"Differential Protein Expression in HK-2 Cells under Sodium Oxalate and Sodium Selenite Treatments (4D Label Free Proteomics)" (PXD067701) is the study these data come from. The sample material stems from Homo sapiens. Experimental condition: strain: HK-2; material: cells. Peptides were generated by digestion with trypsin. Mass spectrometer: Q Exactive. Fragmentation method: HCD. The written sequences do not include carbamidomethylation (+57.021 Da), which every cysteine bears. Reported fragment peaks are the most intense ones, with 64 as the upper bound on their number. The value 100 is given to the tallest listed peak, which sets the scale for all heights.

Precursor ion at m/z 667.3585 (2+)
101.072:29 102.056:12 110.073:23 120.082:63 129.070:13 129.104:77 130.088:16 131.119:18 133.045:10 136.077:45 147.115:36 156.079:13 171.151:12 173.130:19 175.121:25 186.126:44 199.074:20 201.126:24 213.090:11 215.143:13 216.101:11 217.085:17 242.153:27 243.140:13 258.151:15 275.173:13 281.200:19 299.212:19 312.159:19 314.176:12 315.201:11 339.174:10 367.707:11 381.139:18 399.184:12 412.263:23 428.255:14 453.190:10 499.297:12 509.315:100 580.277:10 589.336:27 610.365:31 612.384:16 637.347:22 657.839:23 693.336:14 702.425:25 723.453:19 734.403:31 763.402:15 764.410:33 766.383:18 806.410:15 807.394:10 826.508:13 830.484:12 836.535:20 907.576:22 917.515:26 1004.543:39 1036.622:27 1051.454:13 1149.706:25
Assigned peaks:
mz,ion
147.115,y1 +K
275.173,y2 +Q
589.336,y5 +SNL
702.425,y6 +L
830.484,y7 +Q
917.515,y8 +S
1004.543,y9 +S
217.085,b2 +ES
129.104,y1-18
130.088,y1-17
258.151,y2-17
199.074,b2-18
312.159,b3-18
102.056,a1
101.072,immonium Q
Sequence: ESLSSQLSNLQK
Posterior probability: 0.99
PTMs: none | Elemental formula: C55H96N16O22 | Theoretical neutral mass: 1332.6885 Da | Mass error: +10.4 ppm | Explained intensity: 27% | From protein: Lamin-B1 (LMNB1, P20700) | Protein positions: 301-312